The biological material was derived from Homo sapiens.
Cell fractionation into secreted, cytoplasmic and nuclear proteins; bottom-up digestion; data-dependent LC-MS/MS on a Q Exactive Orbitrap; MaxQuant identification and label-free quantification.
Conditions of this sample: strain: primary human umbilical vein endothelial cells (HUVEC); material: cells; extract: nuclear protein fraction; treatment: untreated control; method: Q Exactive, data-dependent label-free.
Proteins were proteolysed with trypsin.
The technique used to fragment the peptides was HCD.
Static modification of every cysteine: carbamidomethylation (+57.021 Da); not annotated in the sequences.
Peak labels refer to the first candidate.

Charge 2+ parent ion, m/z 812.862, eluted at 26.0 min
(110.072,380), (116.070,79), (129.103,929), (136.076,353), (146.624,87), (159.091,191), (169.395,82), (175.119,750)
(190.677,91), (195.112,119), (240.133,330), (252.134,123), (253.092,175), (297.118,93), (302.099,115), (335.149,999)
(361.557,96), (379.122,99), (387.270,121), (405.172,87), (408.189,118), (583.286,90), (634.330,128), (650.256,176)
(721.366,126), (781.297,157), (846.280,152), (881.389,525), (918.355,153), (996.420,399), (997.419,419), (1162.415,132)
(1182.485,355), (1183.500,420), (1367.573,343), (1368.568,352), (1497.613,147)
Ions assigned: 159.091 is immonium W; 175.119 is y1; 240.133 is b2-18; 387.270 is y3; 634.330 is y5; 721.366 is y6; 881.389 is y7; 996.420 is y8; 997.419 is y8 iso1; 1182.485 is y9; 1367.573 is y11; 1368.568 is y11 iso1
Matches:
* KEGQWDCSSCLVR (confidence 0.99)
Elemental formula: C66H105N21O23S2
Share of listed intensity explained: 43%
Bonds covered: 8 of 12
Protein's organism: Homo sapiens
Observed mass: 1623.709 Da
Residues the ladder does not order: K1-E2, G3-Q4, S9-C10, L11-V12